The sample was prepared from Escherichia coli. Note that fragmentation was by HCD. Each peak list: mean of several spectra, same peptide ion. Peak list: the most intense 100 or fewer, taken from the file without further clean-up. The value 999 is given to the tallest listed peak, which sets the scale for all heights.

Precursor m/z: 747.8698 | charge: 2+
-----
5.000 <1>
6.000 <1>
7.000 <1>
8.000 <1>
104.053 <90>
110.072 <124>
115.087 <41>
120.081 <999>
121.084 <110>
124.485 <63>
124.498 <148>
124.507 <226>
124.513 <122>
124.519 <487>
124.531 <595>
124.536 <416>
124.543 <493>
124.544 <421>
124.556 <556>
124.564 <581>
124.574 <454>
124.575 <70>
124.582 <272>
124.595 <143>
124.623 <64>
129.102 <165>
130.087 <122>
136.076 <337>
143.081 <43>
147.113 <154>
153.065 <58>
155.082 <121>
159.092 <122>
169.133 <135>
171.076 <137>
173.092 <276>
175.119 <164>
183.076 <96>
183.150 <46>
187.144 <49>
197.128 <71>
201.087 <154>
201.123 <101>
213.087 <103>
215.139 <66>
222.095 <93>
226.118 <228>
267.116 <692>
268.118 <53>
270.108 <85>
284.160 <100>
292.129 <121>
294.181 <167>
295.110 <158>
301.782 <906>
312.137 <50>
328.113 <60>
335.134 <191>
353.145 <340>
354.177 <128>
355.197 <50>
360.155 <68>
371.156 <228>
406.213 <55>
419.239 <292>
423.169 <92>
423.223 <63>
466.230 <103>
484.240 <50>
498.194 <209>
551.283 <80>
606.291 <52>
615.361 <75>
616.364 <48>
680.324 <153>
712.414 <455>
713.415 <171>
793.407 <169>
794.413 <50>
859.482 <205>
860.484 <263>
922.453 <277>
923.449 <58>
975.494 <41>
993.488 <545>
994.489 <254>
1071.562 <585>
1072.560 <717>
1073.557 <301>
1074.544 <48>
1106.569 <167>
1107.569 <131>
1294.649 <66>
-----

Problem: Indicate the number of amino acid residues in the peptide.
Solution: Its length is 13 residues.

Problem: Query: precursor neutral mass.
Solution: Applying (m/z − 1.00728) × 2 yields 1493.725 Da.

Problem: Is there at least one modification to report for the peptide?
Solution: No, none.

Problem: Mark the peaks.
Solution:
120.081	Imm-F
993.488	y8
922.453	y7
173.092	a2
994.489	y8 iso1
371.156	b4-H2O
793.407	y6
1106.569	y9
294.181	y2
129.102	y1-H2O
201.087	b2
147.113	y1
680.324	y5
1107.569	y9 iso1
130.087	y1-NH3
121.084	Imm-F iso1
183.076	b2-H2O
270.108	b3-H2O
551.283	y4
1294.649	y11
423.223	y3
923.449	y7 iso1
484.240	b5-H2O
794.413	y6 iso1

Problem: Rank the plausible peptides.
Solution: EASTLAELEQEFK - very high

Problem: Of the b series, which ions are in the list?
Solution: b2.

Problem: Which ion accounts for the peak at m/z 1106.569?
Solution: Identity of m/z 1106.569: y9 - the last 9 residues (LAELEQEFK), charge 1+.